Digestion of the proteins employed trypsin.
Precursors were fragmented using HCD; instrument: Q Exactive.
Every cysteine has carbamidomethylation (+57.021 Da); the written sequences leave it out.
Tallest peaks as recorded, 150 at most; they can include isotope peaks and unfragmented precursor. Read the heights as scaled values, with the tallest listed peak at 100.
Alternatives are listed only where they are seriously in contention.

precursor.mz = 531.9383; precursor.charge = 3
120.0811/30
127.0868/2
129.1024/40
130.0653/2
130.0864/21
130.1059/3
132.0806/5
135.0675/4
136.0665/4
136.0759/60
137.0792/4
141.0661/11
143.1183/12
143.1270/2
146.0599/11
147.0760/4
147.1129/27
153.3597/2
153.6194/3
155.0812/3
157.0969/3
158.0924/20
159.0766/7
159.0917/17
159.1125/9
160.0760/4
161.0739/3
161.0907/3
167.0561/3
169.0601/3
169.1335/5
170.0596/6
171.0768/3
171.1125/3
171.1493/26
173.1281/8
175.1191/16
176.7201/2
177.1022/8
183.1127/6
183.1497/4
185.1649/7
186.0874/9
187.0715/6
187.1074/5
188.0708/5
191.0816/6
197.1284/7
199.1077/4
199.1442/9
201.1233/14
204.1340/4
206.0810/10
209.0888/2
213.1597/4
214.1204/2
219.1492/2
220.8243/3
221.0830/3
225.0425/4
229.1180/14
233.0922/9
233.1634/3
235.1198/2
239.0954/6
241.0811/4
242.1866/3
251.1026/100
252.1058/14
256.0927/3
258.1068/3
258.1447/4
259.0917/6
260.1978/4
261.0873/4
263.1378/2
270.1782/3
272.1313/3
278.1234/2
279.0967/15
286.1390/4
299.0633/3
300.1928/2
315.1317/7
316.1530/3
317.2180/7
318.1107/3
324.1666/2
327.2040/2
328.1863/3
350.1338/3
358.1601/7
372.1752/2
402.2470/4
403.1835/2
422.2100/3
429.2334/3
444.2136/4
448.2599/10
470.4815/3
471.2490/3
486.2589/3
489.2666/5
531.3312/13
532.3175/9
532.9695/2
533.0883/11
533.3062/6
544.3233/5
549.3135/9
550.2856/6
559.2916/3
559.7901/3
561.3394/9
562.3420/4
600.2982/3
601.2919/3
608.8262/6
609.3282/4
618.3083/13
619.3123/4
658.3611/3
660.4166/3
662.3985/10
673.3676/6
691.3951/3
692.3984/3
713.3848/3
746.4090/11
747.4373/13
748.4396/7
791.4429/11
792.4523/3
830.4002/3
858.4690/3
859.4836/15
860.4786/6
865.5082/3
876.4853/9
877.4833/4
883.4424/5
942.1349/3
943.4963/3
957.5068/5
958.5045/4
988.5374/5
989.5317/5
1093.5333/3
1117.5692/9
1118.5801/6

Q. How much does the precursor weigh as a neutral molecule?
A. Subtract 1.00728 from the m/z and multiply the result by 3: 1592.793 Da.

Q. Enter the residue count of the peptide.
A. Length: 13 residues.

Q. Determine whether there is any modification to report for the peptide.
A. No modifications to list.

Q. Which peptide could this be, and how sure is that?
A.
1. DYVVEELKEDNIK: near certain

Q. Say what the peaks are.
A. 129.1024 [y(1)-H2O], 130.0864 [y(1)-NH3], 130.1059 [y(1)-H2O isotope], 136.0759 [immonium Y], 137.0792 [immonium Y isotope], 147.1129 [y(1)], 242.1866 [y(2)-H2O], 251.1026 [a(2)], 252.1058 [a(2) isotope], 260.1978 [y(2)], 261.0873 [b(2)-H2O], 279.0967 [b(2)], 328.1863 [internal VVE], 358.1601 [internal VEE], 372.1752 [internal EEL], 471.2490 [y(4)-H2O], 486.2589 [y(8)-NH3++], 489.2666 [y(4)], 550.2856 [y(9)-H2O++], 559.2916 [y(9)++], 559.7901 [y(9)++ isotope], 600.2982 [y(5)-H2O], 601.2919 [y(5)-NH3], 608.8262 [y(10)++], 609.3282 [y(10)++ isotope], 618.3083 [y(5)], 619.3123 [y(5) isotope], 658.3611 [y(11)++], 746.4090 [y(6)], 830.4002 [b(7)-H2O], 859.4836 [y(7)], 988.5374 [y(8)], 1117.5692 [y(9)], 1118.5801 [y(9) isotope]

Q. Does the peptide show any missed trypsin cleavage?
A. Count: 1. Location: after K8.

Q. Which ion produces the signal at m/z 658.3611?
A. mz=658.3611; ion=y(11)++; description=the last 11 residues (VVEELKEDNIK), charge 2+